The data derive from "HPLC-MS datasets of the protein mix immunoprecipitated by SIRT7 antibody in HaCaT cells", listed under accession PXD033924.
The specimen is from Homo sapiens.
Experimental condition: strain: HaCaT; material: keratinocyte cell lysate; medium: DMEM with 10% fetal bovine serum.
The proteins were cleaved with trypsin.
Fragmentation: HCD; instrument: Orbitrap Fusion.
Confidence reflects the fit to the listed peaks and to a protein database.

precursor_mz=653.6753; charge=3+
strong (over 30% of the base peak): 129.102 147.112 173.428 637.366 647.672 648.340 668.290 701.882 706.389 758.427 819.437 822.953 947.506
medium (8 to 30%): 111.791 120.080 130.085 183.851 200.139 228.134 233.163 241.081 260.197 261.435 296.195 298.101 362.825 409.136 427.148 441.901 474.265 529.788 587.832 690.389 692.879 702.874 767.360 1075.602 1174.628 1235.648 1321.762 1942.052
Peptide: QGEELEVVQKEVAEMLK, probability 99%
Theoretical neutral mass: 1958.0030 Da
Explained intensity: 64%
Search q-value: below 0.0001
Interpreted peaks: y1 = 147.11 | y2 = 260.20 | y6 = 690.39 | y7 = 819.44 | y8 = 947.51 | y8²⁺ = 474.27 | y9 = 1075.60 | y10 = 1174.63 | y10²⁺ = 587.83 | y11²⁺ = 637.37 | y12²⁺ = 701.88 | y13²⁺ = 758.43 | y14²⁺ = 822.95 | y1-H2O = 129.10 | y1-NH3 = 130.09 | y9-NH3²⁺ = 529.79 | y12-H2O²⁺ = 692.88 | b3-NH3 = 298.10 | b4-NH3 = 427.15 | b6-H2O = 668.29 | b7-H2O = 767.36 | precursor-H2O³⁺ = 647.67 | int. VQ-CO = 200.14 | int. VQ = 228.13